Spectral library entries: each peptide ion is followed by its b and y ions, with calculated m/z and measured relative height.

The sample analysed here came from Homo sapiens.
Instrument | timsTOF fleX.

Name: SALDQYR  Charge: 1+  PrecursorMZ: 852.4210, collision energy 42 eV
-----
338.182,48 = y2
466.241,100 = y3
515.246,82 = b5
678.309,15 = b6
694.352,82 = y5
-----

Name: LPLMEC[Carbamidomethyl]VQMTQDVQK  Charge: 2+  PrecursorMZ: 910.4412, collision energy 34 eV
-----
324.228,63 = b3
374.240,35 = y3
455.269,32 = b4
584.311,14 = b5
718.373,97 = y6
843.410,56 = b7
849.413,100 = y7
971.469,45 = b8
977.472,92 = y8
1076.541,56 = y9
1102.509,39 = b9
1446.643,72 = b12
1545.711,25 = b13
-----

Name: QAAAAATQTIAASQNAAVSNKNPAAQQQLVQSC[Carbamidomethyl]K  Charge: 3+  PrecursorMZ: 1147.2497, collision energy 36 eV
-----
585.299,76 = b7
734.387,15 = y6
1118.562,10 = y9
1221.611,82 = y23^2
1257.130,100 = y24^2
1639.840,66 = b18
-----

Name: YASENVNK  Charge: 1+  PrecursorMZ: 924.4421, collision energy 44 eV
-----
451.182,37 = b4
474.267,93 = y4
565.225,50 = b5
603.310,79 = y5
664.294,81 = b6
690.342,100 = y6
778.337,34 = b7
-----

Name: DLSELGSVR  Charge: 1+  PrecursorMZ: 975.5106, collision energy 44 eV
-----
445.193,100 = b4
531.325,48 = y5
558.277,60 = b5
801.399,63 = b8
860.484,36 = y8
-----

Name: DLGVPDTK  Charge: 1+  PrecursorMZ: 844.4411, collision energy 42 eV
-----
248.160,47 = y2
286.140,51 = b3
385.208,18 = b4
460.240,100 = y4
597.288,44 = b6
616.330,52 = y6
698.336,38 = b7
729.414,65 = y7
-----

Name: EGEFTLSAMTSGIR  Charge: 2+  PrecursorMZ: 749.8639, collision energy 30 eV
-----
316.114,31 = b3
345.224,60 = y3
432.257,82 = y4
533.304,46 = y5
564.230,68 = b5
664.345,54 = y6
677.314,17 = b6
735.382,100 = y7
764.346,56 = b7
822.414,60 = y8
835.383,42 = b8
935.498,66 = y9
1036.546,31 = y10
1067.471,34 = b10
1183.614,8 = y11
1369.678,7 = y13
-----

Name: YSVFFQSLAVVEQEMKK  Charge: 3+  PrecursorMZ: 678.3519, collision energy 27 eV
-----
251.103,53 = b2
495.768,94 = y8^2
587.829,69 = y10^2
695.374,65 = y12^2
768.908,100 = y13^2
792.392,56 = y6
842.442,62 = y14^2
891.460,50 = y7
891.977,79 = y15^2
935.493,41 = y16^2
990.529,31 = y8
1043.520,54 = b9
-----

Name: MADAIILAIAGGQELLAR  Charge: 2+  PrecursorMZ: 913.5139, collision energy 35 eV
-----
246.156,22 = y2
318.112,22 = b3
389.149,33 = b4
472.324,30 = y4
502.233,18 = b5
601.367,20 = y5
615.317,34 = b6
728.401,57 = b7
729.425,26 = y6
786.447,26 = y7
799.438,24 = b8
843.468,100 = y8
912.522,52 = b9
914.505,70 = y9
983.559,47 = b10
1027.589,21 = y10
1040.581,22 = b11
1097.602,31 = b12
1098.627,28 = y11
1211.711,21 = y12
1324.795,40 = y13
-----

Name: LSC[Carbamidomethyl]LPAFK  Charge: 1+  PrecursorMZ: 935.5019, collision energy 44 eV
-----
365.218,48 = y3
462.271,67 = y4
474.238,90 = b4
571.291,36 = b5
575.355,31 = y5
642.328,55 = b6
735.386,100 = y6
789.396,53 = b7
-----

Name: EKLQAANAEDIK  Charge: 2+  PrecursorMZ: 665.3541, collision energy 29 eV
-----
260.197,59 = y2
371.229,49 = b3
499.287,51 = b4
504.266,42 = y4
641.362,54 = b6
689.346,70 = y6
760.384,30 = y7
831.421,39 = y8
959.479,79 = y9
1070.511,100 = b10
1072.563,75 = y10
-----

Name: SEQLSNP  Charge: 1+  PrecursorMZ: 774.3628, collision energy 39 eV
-----
230.114,35 = y2
345.140,27 = b3
430.230,63 = y4
458.225,45 = b4
545.257,100 = b5
558.288,30 = y5
659.299,64 = b6
-----

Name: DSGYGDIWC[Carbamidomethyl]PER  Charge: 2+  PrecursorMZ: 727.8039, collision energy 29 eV
-----
260.088,41 = b3
401.214,49 = y3
423.151,100 = b4
480.173,15 = b5
561.245,96 = y4
595.199,54 = b6
708.284,54 = b7
747.324,57 = y5
860.408,47 = y6
894.363,40 = b8
975.435,43 = y7
1032.457,9 = y8
1054.393,25 = b9
1151.446,49 = b10
1195.520,37 = y9
1252.542,33 = y10
1280.489,31 = b11
-----